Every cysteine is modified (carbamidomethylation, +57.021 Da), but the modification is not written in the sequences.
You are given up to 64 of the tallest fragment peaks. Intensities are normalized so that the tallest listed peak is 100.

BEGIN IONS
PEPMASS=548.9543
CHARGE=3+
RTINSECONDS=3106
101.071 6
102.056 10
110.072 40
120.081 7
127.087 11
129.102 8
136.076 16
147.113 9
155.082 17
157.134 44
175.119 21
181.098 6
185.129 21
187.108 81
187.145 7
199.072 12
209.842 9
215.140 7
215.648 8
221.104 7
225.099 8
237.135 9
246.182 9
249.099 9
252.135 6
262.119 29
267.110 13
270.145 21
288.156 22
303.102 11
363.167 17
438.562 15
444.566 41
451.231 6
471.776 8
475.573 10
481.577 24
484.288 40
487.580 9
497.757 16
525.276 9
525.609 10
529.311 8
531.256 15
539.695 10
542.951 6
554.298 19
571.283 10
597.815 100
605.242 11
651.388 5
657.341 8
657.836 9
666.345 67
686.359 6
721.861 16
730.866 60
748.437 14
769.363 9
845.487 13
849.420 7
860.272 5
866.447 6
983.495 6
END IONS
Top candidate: ALEHSIQYSGEVRR (almost certain, 99%)
Modified residues: none | Molecular formula: C70H113N23O23 | Monoisotopic mass: 1643.8380 Da | Precursor error: +1.9 ppm | Intensity explained: 54% | Bonds covered: 9 of 13 | From protein: Catalase (CAT, P04040) | Precursor neutral mass: 1643.841 Da | Order not shown by the fragments: Y8-E11, V12-R13
Annotated peaks: 101.071: imm(Q); 102.056: imm(E); 110.072: imm(H); 136.076: imm(Y); 157.134: a_2; 175.119: y_1; 185.129: b_2; 215.648: y_3(2+); 225.099: int. HS; 249.099: int. EH-H2O; 267.110: int. EH; 444.566: y_11(3+); 451.231: b_4; 487.580: y_12(3+); 497.757: y_8(2+); 525.276: y_13(3+); 525.609: y_13(3+) 13C; 542.951: precursor-H2O(3+); 554.298: y_9(2+); 597.815: y_10(2+); 657.341: y_11-H2O(2+); 657.836: y_11-NH3(2+); 666.345: y_11(2+); 686.359: y_6-NH3; 721.861: y_12-H2O(2+); 730.866: y_12(2+); 849.420: y_7-NH3; 866.447: y_7

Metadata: Sample: Homo sapiens. Conditions of this sample: material: stimulated saliva; extract: LysC and trypsin digest; method: nano-LC C18 reversed phase, Q Exactive HF, top12 DDA HCD. Frag. method: HCD.